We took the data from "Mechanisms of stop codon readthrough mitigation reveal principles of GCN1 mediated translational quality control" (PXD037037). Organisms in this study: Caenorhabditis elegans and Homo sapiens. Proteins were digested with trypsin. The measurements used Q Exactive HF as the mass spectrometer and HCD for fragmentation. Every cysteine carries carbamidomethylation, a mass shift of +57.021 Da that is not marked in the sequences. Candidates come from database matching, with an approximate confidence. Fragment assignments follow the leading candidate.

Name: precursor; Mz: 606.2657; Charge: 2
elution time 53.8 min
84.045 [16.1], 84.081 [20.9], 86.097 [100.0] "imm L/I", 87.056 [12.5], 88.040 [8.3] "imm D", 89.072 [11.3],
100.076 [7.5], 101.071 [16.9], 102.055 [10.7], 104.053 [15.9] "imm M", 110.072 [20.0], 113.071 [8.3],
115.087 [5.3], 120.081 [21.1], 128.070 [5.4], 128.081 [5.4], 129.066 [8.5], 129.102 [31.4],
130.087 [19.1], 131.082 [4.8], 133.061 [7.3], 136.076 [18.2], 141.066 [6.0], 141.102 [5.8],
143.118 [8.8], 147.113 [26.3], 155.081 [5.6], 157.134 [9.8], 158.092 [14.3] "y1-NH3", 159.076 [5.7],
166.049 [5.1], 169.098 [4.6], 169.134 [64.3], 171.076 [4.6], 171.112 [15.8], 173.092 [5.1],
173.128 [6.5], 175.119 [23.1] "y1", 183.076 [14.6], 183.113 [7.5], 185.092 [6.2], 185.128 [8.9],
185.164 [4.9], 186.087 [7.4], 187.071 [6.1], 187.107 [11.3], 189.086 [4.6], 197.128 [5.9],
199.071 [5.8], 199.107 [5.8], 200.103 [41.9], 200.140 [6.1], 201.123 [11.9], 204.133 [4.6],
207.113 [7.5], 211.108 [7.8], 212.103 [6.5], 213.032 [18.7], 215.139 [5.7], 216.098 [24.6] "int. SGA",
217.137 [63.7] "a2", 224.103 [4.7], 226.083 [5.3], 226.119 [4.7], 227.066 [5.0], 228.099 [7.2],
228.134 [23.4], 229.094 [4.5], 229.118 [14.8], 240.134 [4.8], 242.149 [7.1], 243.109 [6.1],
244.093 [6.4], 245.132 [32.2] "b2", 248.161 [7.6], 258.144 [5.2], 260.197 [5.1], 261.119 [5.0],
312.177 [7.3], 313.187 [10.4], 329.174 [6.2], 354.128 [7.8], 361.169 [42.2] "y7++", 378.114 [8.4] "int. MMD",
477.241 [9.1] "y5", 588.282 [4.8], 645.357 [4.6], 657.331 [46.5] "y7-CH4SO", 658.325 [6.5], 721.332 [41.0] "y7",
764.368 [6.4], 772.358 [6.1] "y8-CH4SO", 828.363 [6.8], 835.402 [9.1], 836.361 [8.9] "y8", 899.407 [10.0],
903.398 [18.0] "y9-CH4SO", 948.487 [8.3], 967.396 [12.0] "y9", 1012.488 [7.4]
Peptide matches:
1. LMMDPM(+15.99)SGASR	very strong, 99%
Matched intensity: 36%
Bonds covered: 5 of 10
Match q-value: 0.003
Measured neutral mass: 1210.517 Da
Order taken from the database: L1-M2, P5-M6, S7-S10